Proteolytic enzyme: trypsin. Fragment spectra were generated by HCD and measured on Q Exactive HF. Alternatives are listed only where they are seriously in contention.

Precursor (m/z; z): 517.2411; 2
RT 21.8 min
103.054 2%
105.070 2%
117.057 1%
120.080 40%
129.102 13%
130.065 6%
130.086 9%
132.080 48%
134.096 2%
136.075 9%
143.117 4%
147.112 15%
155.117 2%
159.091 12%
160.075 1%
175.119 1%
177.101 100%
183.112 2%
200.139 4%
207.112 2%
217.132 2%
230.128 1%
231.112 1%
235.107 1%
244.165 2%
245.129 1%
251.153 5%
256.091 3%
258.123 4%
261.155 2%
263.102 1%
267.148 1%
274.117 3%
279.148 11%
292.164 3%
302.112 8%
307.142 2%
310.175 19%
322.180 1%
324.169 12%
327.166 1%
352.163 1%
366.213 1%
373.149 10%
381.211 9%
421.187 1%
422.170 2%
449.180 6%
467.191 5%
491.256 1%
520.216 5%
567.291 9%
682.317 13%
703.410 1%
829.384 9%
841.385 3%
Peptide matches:
#1 [+57.0215]-FFDWAYK (high)
Mods: carbamidomethylation on the N-terminus
Monoisotopic mass: 1032.4705 Da
Error: -2.8 ppm
Precursor neutral mass: 1032.468 Da
Annotation:
ion	m/z
F immonium	120.080
y1-H2O	129.102
y1-NH3	130.086
Y immonium	136.075
y1	147.112
W immonium	159.091
a1	177.101
internal AY-CO	207.112
internal WA-CO	230.128
internal AY	235.107
internal WA	258.123
internal FD	263.102
internal DW-CO	274.117
y2-H2O	292.164
internal DW	302.112
y2	310.175
a2	324.169
b2	352.163
internal DWA	373.149
y3	381.211
internal WAY	421.187
b3-H2O	449.180
b3	467.191
internal FDWA	520.216
y4	567.291
y5	682.317
y6	829.384